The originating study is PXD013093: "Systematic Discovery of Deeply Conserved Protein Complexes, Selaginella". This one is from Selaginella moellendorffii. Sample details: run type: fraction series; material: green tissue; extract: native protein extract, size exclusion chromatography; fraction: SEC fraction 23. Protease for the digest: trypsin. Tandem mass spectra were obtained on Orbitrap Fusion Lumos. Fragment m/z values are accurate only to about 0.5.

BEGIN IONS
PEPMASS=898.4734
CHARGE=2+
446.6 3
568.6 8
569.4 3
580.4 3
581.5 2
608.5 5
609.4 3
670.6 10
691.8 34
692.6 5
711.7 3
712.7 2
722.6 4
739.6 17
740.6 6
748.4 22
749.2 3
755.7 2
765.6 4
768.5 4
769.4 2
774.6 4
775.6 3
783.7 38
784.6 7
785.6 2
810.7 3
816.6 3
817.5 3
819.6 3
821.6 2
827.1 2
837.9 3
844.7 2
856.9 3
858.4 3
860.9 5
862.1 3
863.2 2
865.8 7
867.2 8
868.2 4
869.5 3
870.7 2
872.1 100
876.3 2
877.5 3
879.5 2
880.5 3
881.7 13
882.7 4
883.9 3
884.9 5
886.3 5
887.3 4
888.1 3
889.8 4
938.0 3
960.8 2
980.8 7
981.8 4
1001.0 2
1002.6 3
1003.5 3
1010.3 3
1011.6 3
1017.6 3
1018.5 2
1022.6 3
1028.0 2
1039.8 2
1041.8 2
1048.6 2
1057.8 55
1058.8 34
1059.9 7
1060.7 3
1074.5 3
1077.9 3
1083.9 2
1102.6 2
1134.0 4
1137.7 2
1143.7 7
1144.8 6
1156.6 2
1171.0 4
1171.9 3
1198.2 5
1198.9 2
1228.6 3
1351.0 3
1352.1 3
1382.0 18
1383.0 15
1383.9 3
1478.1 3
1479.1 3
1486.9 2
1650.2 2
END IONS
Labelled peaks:
446.6 → y3 +WIK
774.6 → y6 +TQV
960.8 → y8 +AD
1057.8 → y9 +P
1382.0 → y12 +PNL
691.8 → y12 2+
748.4 → y13 2+ +L
739.6 → b6
1022.6 → b9 +PAD
1039.8 → y9-H2O
608.5 → b5-H2O
722.6 → b6-NH3
819.6 → b7-NH3
740.6 → b6 isotope
1058.8 → y9 isotope
1383.0 → y12 isotope
Match: WDLPNLPADTQVWIK - firm, 99%
PTMs: none | Precursor error: +1.0 ppm | Matched intensity: 34% | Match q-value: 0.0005 | Residues the ladder does not order: W1-D2, P4-L6, A8-D9, T10-V12, W13-K15